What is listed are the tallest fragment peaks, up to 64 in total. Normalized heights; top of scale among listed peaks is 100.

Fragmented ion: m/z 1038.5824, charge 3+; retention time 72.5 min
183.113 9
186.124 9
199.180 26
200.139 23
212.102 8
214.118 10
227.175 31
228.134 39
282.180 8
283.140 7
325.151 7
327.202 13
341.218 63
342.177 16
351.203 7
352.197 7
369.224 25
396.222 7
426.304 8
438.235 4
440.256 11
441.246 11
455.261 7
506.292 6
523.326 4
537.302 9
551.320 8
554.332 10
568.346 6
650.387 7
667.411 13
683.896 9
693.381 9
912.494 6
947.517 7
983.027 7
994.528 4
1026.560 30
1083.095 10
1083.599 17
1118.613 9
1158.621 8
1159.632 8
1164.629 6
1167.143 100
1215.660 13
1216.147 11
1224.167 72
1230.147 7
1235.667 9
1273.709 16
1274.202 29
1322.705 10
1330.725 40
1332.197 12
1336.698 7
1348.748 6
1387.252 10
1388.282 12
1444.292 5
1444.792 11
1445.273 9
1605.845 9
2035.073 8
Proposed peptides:
1. ILNINVNPAISAASIQEIAGLAMVNRAPPR - very likely
Theoretical neutral mass: 3112.7179 Da
Protein: Paraflagellar rod component (LMXM_36_4230, E9ATK7)
Residues: 416-445
Protein's organism: Leishmania mexicana
Precursor neutral mass: 3112.725 Da
Fragment matches: [(1167.143, "y23++"), (1224.167, "y24++"), (341.218, "b3"), (1330.725, "y26++"), (228.134, "int. LN"), (227.175, "b2"), (1026.560, "y20++"), (1274.202, "y25++ isotope"), (199.180, "a2"), (369.224, "y3"), (200.139, "int. LN-CO"), (1083.599, "y21++ isotope"), (342.177, "int. NIN"), (1273.709, "y25++"), (1215.660, "y24-NH3++"), (667.411, "b6"), (327.202, "int. INV"), (440.256, "y4"), (441.246, "int. NINV"), (1444.792, "y28++ isotope"), (1387.252, "y27++"), (214.118, "int. NV"), (1083.095, "y21++"), (1235.667, "y12-NH3"), (1118.613, "y22++"), (186.124, "int. NV-CO"), (1605.845, "y15-NH3"), (693.381, "y6-NH3"), (2035.073, "y20-NH3"), (282.180, "int. PAI"), (551.320, "b5-NH3"), (1158.621, "y23-NH3++"), (212.102, "int. NP"), (283.140, "int. NPA"), (947.517, "y18++"), (455.261, "int. LNIN"), (352.197, "y3-NH3"), (396.222, "int. NPAI"), (650.387, "b6-NH3"), (983.027, "y19++"), (1348.748, "y13-NH3"), (568.346, "b5"), (1164.629, "y11-NH3"), (1444.292, "y28++"), (994.528, "y9-NH3")]

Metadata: The specimen is from Leishmania mexicana MHOM/GT/2001/U1103. The sample: strain: MHOM/GT/2001/U1103 Cas9 T7; material: flagellar skeletons (axonemes) of promastigotes; genotype: parental (Cas9 T7); extract: detergent- and salt-insoluble flagellar skeleton fraction. Protease for the digest: trypsin. Instrument used: Q Exactive. Fragmentation used: HCD.